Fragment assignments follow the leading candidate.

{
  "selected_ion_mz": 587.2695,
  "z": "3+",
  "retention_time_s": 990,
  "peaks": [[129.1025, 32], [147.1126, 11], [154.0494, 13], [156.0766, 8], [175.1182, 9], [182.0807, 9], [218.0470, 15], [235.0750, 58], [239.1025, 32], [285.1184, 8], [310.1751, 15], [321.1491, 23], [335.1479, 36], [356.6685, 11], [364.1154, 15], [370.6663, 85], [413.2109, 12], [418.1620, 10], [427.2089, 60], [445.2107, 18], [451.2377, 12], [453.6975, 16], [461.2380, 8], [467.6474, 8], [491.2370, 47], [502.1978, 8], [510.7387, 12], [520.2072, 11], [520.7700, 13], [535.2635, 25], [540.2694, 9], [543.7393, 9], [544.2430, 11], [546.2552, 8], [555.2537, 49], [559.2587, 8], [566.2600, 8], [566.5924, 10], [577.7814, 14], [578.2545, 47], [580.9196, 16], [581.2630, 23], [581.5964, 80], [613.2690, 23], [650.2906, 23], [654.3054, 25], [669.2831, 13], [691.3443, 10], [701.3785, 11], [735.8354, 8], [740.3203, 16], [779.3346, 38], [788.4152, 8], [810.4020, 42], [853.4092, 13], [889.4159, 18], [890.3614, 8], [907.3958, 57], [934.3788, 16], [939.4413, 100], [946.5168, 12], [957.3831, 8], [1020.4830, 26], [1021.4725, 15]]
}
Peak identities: 175.1182 -> y1 | 535.2635 -> y4 | 650.2906 -> y5 | 779.3346 -> y6 | 907.3958 -> y7 | 1020.4830 -> y8 | 510.7387 -> y8 2+ | 546.2552 -> y9 2+ | 669.2831 -> b5 | 335.1479 -> b5 2+ | 740.3203 -> b6 | 370.6663 -> b6 2+ | 853.4092 -> b7 | 427.2089 -> b7 2+ | 491.2370 -> b8 2+ | 613.2690 -> b10 2+ | 890.3614 -> y7-NH3 | 581.2630 -> precursor-H2O 3+ | 581.5964 -> precursor-NH3 3+
Best hit: SRQC[+57.0215]HALQEDMQTR
Posterior probability: 0.99
PTMs: carbamidomethylation on C4
Formula: C68H114N26O25S2
Cleavages seen: 7 of 13

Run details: Conditions of this sample: run type: standard. The technique used to fragment the peptides was HCD. Source: synthetic peptides.